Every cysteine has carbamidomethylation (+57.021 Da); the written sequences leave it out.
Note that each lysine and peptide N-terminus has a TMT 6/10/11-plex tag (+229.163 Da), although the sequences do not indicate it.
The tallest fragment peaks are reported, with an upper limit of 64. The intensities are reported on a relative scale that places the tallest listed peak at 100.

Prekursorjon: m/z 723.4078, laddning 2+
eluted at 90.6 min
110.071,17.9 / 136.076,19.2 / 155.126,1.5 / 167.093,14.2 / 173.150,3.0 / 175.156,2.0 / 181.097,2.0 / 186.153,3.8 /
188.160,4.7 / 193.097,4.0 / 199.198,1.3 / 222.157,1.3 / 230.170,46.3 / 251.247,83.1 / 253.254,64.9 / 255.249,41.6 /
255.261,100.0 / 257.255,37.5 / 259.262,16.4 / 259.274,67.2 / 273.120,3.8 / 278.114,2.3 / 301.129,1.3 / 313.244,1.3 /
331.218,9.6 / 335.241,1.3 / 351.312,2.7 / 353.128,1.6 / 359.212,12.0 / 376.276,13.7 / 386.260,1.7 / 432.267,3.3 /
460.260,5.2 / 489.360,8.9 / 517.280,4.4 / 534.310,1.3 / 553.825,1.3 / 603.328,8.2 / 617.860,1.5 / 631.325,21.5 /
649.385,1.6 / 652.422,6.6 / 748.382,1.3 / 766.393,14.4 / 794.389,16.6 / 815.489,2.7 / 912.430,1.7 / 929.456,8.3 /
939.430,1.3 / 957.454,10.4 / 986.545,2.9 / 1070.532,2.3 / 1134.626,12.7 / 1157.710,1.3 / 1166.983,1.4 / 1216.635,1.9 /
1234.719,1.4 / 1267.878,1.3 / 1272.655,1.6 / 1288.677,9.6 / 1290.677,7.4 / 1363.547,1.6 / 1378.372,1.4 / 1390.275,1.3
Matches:
#1 ETGNYYLK, near certain, 99%
Elemental formula: C61[13C]8H106N12[15N]2O19 | Calculated monoisotopic mass: 1444.7968 Da | Precursor error: +3.0 ppm | Backbone bonds with an ion: 7 of 7 | Observed mass: 1444.801 Da | Stretches of unproven order: none
Peak identities: 376.276 y1, 489.360 y2, 652.422 y3, 815.489 y4, 986.545 y6, 359.212 b1, 460.260 b2, 517.280 b3, 631.325 b4, 794.389 b5, 957.454 b6, 1070.532 b7, 939.430 b6-H2O, 331.218 a1, 432.267 a2, 603.328 a4, 766.393 a5, 929.456 a6, 136.076 imm. Y, 230.170 intact tag

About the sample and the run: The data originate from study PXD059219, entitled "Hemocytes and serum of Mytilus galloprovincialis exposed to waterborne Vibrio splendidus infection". Sample origin: Mytilus galloprovincialis. Digestion enzyme: trypsin. Instrument used: LTQ Orbitrap Elite.